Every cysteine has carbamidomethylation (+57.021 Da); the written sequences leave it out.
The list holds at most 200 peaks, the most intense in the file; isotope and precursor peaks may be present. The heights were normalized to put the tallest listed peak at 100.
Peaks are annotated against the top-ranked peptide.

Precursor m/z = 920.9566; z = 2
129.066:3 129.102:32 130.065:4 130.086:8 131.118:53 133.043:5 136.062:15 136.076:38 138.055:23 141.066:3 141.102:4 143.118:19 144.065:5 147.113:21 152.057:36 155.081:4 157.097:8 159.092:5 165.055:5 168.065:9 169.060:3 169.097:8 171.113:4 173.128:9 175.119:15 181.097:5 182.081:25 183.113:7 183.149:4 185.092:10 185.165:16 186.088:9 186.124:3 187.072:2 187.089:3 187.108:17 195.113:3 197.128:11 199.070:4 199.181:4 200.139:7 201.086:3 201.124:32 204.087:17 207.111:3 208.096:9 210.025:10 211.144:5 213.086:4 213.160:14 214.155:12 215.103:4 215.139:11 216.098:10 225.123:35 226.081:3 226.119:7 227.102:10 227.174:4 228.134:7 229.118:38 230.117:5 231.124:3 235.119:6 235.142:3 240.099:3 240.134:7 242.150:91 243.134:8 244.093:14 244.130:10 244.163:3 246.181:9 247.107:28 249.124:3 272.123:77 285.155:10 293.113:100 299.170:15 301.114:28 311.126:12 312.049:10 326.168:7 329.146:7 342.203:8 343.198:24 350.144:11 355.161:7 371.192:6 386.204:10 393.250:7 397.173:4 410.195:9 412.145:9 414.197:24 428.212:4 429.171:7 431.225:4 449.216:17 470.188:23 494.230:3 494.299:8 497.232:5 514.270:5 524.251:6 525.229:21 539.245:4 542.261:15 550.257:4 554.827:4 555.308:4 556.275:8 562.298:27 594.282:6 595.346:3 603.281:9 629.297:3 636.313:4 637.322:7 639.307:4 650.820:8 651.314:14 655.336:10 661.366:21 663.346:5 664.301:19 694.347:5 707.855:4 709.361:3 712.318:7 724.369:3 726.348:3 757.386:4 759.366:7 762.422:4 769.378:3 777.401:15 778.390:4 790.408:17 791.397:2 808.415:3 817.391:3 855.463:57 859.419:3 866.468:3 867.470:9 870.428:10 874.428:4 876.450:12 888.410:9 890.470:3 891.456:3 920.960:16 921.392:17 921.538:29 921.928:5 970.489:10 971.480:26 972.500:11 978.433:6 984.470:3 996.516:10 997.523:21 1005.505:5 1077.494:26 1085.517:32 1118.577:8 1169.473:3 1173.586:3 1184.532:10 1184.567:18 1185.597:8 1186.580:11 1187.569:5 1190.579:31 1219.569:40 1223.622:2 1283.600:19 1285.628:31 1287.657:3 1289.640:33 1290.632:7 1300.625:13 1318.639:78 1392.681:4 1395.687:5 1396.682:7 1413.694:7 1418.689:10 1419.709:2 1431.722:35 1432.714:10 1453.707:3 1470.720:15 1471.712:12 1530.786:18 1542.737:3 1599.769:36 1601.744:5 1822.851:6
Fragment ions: 136.076 imm Y, 182.081 y1, 214.155 a2, 225.123 b2-NH3, 242.150 b2, 293.113 y2-H2O, 299.170 b3, 301.114 int(QGD), 311.126 y2, 342.203 int(LVE), 350.144 int(PHD), 386.204 a4, 397.173 b4-NH3, 410.195 y3, 414.197 b4, 429.171 int(QGDQ), 449.216 int(PHDV), 524.251 b5-H2O, 525.229 b5-NH3, 542.261 b5, 562.298 int(PHDVL), 637.322 b6-H2O, 650.820 b12-H2O 2+, 651.314 b12-NH3 2+, 655.336 b6, 661.366 int(PHDVLV), 707.855 b13-NH3 2+, 757.386 b14-NH3 2+, 769.378 b7, 870.428 b8, 874.428 y7, 920.960 prec 2+, 971.480 y8, 1186.580 y10, 1219.569 b11, 1300.625 b12-H2O, 1318.639 b12, 1413.694 b13-H2O, 1431.722 b13, 1432.714 b13 iso1, 1530.786 b14, 1542.737 y13, 1599.769 y14
Proposed sequence: LQGDQINTPHDVLVEY (0.99)
Modified residues: none | Formula: C81H125N21O28 | Precursor mass error: -0.9 ppm | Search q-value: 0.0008 | Species: Mus musculus | Observed mass: 1839.899 Da | Stretches of unproven order: L1-Q2, H10-D11

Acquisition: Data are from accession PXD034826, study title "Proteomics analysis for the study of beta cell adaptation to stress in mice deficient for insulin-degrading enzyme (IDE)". Origin (species): Mus musculus. Sample details: strain: NOD; material: pancreatic islets. Digest: trypsin. The mass spectrometer was timsTOF. Fragment peaks have been charge-reduced to 1+ wherever their charge could be determined.